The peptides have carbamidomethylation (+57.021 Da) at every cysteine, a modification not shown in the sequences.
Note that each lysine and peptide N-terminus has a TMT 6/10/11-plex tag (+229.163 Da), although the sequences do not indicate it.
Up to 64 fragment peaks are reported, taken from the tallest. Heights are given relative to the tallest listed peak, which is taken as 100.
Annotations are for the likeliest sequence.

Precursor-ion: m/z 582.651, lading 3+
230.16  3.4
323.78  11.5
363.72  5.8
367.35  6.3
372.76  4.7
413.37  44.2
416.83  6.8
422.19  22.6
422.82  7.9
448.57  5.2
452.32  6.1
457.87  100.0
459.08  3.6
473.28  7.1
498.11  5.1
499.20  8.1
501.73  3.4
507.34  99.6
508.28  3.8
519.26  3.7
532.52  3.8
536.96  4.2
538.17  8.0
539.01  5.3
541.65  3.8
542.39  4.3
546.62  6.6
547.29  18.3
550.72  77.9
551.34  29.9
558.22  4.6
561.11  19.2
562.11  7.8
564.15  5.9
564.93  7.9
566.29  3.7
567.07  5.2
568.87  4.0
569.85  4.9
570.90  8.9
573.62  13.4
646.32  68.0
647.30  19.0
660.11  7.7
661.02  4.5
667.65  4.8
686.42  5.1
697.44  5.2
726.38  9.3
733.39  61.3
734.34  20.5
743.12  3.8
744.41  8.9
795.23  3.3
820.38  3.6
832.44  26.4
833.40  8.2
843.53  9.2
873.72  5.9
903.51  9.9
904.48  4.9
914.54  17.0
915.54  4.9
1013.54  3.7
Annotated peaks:
y5++	323.78
y7++	416.83
y8++	452.32
b7++	457.87
b8++	507.34
b9++	550.72
y5	646.32
y5 isotope	647.30
b5-H2O	726.38
y6	733.39
y6 isotope	734.34
b5	744.41
y7	832.44
y7 isotope	833.40
b6	843.53
y8	903.51
y8 isotope	904.48
b7	914.54
b7 isotope	915.54
b8	1013.54
Peptide call: ANVETVAVSPTICR
Certainty: probable, 90%
Modifications: only the fixed ones; Intensity explained: 62%; Cleavages seen: 5 of 13; Measured neutral mass: 1744.931 Da; Peptide ends: one end was not made by the enzyme; Order not shown by the fragments: A1-T5, P10-R14

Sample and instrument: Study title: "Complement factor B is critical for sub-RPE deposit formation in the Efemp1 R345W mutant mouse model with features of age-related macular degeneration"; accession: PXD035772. The specimen is from Mus musculus. Proteins were cut into peptides with trypsin. The fragmentation method was CID, and the measurements were made on Orbitrap Fusion Lumos. Fragment masses are of low resolution, good to about 0.5 m/z.